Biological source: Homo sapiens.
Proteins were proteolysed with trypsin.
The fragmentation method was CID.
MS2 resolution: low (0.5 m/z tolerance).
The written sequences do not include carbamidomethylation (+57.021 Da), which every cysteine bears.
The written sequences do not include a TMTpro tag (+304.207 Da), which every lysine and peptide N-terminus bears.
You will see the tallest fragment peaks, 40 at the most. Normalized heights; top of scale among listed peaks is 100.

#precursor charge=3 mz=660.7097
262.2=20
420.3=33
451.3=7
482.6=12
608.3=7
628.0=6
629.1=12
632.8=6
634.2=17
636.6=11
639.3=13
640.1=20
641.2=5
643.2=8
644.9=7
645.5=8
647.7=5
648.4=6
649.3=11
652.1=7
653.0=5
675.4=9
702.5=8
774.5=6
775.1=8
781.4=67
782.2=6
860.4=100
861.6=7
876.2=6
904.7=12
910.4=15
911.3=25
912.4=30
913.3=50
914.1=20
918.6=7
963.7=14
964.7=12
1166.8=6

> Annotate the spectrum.
262.2 (y2), 420.3 (b1), 482.6 (y6^2), 675.4 (b4), 774.5 (b5), 781.4 (y13^2), 860.4 (b12^2), 918.6 (b7), 963.7 (y6)

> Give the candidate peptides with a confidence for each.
{"DPSAVSGVPGKDSR": "very strong, 99%"}

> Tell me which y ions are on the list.
y2, y6 and y13.

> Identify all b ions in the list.
b1, b4, b5, b7 and b12.

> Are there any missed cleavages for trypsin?
1, after K11.